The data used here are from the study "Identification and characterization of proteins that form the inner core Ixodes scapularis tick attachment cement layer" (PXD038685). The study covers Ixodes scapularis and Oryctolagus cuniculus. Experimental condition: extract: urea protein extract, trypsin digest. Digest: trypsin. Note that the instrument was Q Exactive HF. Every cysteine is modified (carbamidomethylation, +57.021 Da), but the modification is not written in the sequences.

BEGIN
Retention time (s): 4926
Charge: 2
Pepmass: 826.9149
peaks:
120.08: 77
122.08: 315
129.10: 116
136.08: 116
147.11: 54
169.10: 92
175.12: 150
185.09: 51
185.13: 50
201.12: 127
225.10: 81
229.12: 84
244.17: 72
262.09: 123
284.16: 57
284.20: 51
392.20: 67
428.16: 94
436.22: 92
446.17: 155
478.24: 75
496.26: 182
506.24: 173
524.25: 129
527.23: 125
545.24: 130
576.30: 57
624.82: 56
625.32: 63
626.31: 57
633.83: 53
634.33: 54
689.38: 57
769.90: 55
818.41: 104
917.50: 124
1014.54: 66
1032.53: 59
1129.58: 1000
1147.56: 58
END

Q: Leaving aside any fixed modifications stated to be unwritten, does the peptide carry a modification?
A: No, nothing to report.

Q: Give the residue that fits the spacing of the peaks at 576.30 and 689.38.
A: A gap of 113.08 fits leucine or isoleucine (L/I), residue mass 113.08.

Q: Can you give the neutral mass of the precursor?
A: 1651.815 Da, calculated as (m/z − 1.00728) × 2.

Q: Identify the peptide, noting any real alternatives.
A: DLASHPDEVLQCLR
Estimated probability: 0.99

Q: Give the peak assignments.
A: 1129.58 -> y9+ | 496.26 -> a5+ | 506.24 -> b5-H2O+ | 175.12 -> y1+ | 524.25 -> b5+ | 201.12 -> a2+ | 917.50 -> y7+ | 818.41 -> parent-NH3++ | 229.12 -> b2+ | 225.10 -> internal SH | 625.32 -> y10-NH3++ | 1032.53 -> y8+ | 576.30 -> y4+ | 689.38 -> y5+ | 624.82 -> y10-H2O++ | 634.33 -> y10++ 13C | 633.83 -> y10++ | 185.13 -> internal LA

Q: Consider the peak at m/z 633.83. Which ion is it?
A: m/z 633.83 = y10++; the last 10 residues (HPDEVLQCLR), charge 2+.

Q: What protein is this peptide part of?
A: Carboxylic ester hydrolase (A0A4D5RST4, Ixodes scapularis), residues 276 to 289 (shared; other genes: 2).

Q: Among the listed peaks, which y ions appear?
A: y1, y4, y5, y7, y8, y9 and y10.